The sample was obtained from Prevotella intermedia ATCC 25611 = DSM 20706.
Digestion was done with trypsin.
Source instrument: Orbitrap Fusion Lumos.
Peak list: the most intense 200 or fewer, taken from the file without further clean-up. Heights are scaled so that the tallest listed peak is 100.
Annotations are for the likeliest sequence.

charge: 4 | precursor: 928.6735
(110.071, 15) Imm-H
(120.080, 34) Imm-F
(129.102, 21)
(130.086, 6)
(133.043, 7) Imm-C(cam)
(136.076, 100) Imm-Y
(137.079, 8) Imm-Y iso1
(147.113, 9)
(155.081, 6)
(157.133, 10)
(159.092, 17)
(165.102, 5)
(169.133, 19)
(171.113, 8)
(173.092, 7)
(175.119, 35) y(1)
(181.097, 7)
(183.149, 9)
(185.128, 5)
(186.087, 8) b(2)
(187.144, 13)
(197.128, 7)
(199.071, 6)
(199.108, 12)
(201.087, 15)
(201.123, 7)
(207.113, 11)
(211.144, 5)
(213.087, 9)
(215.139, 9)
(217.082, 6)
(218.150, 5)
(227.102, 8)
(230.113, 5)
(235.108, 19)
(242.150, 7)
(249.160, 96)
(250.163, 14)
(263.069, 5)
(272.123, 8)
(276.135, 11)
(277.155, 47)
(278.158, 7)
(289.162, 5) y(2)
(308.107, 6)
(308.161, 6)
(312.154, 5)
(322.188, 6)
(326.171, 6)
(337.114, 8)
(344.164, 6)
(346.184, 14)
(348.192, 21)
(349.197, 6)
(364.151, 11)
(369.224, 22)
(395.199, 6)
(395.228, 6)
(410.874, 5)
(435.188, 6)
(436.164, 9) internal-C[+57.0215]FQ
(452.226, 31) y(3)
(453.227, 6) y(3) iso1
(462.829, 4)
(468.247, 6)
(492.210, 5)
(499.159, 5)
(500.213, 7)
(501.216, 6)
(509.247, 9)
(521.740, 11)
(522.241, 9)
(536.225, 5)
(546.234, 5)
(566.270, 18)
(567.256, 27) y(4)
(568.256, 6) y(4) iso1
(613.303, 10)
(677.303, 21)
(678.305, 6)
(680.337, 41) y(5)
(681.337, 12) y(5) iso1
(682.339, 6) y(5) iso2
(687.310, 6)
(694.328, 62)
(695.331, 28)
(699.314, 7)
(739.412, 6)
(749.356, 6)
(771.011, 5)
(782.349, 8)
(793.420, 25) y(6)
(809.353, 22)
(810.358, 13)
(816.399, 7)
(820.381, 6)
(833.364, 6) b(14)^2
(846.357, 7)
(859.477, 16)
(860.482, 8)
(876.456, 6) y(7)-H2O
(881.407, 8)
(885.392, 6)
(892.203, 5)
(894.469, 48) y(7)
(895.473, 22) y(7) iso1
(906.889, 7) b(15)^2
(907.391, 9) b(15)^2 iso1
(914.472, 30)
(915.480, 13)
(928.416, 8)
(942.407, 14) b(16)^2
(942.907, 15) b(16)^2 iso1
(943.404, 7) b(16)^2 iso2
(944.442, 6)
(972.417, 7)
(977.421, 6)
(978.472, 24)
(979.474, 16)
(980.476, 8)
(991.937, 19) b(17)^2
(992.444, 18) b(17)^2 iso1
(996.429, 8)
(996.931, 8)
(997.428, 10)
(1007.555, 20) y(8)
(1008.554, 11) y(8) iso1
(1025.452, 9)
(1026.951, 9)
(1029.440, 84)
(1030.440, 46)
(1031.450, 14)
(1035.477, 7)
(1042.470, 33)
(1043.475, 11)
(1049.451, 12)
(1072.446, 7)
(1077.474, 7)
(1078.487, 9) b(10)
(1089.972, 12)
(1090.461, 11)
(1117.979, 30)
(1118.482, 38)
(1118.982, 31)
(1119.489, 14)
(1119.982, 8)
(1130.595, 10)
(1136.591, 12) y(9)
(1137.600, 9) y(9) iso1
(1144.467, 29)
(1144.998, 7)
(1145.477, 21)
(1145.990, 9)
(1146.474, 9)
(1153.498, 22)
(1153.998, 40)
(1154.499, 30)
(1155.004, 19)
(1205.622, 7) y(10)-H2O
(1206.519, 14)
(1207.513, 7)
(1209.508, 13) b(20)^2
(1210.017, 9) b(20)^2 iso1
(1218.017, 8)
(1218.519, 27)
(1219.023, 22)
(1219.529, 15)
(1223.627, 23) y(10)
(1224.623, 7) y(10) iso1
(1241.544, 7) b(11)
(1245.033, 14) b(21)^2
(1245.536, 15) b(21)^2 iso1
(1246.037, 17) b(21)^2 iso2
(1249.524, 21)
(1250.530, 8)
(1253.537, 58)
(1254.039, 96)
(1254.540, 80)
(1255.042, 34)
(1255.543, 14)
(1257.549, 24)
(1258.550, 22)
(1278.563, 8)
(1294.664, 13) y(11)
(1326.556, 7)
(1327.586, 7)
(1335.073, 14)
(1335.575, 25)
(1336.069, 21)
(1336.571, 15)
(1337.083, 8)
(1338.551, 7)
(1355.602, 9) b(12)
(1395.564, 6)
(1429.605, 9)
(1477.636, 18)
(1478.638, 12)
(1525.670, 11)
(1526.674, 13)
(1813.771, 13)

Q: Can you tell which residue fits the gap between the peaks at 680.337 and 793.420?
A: The separation is 113.083, consistent with leucine or isoleucine (L/I) at residue mass 113.084.

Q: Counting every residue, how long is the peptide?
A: The peptide has 31 residues.

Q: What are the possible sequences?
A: ANPNHTGKEEYNYFM[+15.9949]AVC[+57.0215]FQASELTILDYNR
Conf.: very high, 99%
Likely co-fragmented peptide: IYAEAGWNRYEGDLDGYDQGYGNR, charge 3, m/z 928.08; its peaks: b(2) at 277.155, y(3) at 346.184, b(3) at 348.192, y(4) at 509.247, y(5) at 566.270, y(6) at 694.328, y(7) at 809.353, y(8) at 972.417, y(9) at 1029.440, y(10) at 1144.467, y(11) at 1257.549, y(13) at 1429.605, b(13) at 1525.670